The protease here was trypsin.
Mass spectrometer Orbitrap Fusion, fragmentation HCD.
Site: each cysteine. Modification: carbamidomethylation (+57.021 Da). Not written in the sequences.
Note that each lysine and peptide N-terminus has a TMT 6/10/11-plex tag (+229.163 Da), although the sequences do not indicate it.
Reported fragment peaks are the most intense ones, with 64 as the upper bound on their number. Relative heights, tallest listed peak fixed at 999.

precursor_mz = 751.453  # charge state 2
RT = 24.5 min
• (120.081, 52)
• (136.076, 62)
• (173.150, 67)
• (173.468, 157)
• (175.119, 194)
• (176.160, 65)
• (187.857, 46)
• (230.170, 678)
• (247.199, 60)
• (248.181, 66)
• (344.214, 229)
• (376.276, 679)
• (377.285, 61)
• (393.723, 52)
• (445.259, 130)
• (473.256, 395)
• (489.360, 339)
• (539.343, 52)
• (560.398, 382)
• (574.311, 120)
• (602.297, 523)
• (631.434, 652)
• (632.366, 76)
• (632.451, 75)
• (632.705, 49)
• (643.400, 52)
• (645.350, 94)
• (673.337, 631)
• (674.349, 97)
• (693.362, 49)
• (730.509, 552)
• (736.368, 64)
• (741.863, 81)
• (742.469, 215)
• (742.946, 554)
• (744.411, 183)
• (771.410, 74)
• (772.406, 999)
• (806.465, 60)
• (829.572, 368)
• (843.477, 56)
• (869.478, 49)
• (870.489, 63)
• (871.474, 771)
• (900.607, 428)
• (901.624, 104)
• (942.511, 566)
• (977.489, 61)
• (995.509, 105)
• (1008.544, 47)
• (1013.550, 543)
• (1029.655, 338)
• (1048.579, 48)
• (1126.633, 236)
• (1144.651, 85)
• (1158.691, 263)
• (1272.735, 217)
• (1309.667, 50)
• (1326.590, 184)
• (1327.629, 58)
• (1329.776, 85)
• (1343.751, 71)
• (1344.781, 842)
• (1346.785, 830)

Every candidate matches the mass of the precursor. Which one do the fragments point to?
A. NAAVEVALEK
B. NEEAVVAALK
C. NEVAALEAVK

NEEAVVAALK, option B.

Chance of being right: 0.99
Fragment assignments:
772.406: b5
871.474: b6
376.276: y1
230.170: tag ion
631.434: y4
673.337: b4
942.511: b7
742.946: p-NH3++
730.509: y5
1013.550: b8
602.297: b3
900.607: y7
473.256: b2
560.398: y3
829.572: y6
489.360: y2
1029.655: y8
1158.691: y9
1126.633: b9
344.214: b1
744.411: a5
445.259: a2
843.477: a6